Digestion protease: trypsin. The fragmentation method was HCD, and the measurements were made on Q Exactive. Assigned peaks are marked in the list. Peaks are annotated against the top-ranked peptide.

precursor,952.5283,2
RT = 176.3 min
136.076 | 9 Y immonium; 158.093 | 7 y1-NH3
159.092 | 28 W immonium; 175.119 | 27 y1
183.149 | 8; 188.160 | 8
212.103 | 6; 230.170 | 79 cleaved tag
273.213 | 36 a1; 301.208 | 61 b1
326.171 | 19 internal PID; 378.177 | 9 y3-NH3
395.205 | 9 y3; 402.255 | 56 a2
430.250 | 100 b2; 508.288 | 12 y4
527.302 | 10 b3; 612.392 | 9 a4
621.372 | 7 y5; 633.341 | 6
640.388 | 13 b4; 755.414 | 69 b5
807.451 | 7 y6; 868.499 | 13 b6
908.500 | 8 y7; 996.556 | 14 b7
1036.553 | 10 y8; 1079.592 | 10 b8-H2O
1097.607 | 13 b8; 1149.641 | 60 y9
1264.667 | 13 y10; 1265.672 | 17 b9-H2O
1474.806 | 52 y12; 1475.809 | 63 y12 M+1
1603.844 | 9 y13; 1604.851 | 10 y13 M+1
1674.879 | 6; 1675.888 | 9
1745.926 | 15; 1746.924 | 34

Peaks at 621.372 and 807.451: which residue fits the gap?
With a residue mass of 186.079, tryptophan (W) matches the gap of 186.079.

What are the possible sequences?
1) [TMT6plex]-AEPIDIQTWILGYR (99%)

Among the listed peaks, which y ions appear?
y1, y3, y4, y5, y6, y7, y8, y9, y10, y12 and y13.

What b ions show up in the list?
b1, b2, b3, b4, b5, b6, b7 and b8.

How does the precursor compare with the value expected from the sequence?
Against the calculated m/z of 952.5276, the error is +0.7 ppm.

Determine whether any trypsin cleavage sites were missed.
No.